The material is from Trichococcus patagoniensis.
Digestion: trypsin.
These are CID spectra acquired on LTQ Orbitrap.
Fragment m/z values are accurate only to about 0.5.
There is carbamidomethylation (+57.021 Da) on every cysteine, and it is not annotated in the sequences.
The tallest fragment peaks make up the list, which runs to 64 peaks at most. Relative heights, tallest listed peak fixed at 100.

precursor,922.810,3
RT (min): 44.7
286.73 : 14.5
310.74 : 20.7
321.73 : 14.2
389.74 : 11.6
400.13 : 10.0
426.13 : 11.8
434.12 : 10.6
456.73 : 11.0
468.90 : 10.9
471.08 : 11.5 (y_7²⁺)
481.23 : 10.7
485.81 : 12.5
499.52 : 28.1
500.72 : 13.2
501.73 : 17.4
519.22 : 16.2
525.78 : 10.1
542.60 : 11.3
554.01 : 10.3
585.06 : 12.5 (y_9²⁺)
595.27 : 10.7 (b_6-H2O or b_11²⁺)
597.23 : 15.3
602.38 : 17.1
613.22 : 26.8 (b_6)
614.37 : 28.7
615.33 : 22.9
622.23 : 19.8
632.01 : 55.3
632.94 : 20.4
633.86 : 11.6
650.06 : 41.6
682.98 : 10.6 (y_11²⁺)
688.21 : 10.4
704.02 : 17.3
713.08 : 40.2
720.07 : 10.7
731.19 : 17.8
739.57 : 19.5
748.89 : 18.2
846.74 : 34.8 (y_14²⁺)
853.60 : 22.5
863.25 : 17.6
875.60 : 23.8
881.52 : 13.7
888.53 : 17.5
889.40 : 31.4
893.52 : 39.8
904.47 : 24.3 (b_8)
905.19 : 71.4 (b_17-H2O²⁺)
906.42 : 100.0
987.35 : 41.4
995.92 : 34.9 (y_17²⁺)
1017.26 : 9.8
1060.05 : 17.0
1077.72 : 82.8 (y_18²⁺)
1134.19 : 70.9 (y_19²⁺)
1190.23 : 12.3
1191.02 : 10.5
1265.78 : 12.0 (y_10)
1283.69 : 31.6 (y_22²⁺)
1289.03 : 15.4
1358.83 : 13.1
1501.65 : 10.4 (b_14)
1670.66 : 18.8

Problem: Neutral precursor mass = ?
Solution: It comes to 2765.408 Da, via (m/z − 1.00728) × 3.

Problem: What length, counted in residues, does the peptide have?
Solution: 24 residues in total.

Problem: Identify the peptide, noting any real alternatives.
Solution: VTGEIIYQGIDVNVPEVDVFEM[Oxidation]RK
P(correct): 99%